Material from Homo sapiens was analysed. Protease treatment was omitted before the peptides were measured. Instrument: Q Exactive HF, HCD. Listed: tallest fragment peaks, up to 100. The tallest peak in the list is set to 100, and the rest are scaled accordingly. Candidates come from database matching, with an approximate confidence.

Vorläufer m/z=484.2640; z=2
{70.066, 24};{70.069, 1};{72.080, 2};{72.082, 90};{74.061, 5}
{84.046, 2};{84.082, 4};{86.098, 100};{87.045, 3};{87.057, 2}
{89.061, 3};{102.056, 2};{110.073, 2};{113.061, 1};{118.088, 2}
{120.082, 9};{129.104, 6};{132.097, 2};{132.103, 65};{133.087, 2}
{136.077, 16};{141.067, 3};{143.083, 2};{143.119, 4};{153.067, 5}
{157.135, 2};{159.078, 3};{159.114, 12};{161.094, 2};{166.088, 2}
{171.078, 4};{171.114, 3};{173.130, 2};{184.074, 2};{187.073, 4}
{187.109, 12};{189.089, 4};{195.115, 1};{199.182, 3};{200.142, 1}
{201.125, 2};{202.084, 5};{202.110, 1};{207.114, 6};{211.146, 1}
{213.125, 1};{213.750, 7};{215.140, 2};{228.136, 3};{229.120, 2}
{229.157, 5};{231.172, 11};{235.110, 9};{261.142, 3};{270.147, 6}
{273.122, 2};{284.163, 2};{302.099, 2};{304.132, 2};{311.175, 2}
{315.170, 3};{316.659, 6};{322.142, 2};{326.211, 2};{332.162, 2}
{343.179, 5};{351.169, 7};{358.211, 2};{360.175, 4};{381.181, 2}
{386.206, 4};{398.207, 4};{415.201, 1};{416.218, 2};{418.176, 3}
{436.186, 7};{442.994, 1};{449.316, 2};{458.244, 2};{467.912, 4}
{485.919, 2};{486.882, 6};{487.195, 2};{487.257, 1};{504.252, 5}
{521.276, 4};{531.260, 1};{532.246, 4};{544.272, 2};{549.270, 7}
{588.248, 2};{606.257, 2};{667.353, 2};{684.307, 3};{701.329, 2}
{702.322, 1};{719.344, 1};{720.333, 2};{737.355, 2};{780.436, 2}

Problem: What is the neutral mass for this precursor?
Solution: Neutral mass: 966.513 Da; formula: (m/z − 1.00728) × 2.

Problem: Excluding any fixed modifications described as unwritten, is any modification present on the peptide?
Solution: No.

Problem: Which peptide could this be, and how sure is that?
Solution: YASNITSVL
How sure: 99%
Runners-up: none found

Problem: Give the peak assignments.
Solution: 72.080: immonium V, 74.061: immonium T, 86.098: immonium L/I, 87.057: immonium N, 132.103: y1+, 136.077: immonium Y, 207.114: a2+, 231.172: y2+, 235.110: b2+, 273.122: int. ASN, 304.132: b3-H2O+, 315.170: int. SNI, 322.142: b3+, 386.206: int. ASNI, 416.218: int. SNIT, 418.176: b4-H2O+, 436.186: b4+, 521.276: a5+, 531.260: b5-H2O+, 532.246: b5-NH3+, 549.270: b5+, 719.344: b7-H2O+, 720.333: b7-NH3+, 737.355: b7+

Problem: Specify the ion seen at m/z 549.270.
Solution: The peak at m/z 549.270 is assigned to b5+, which represents the first 5 residues (YASNI), charge 1+.

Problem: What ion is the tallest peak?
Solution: That's immonium L/I at m/z 86.098, in other words the immonium ion of leucine or isoleucine.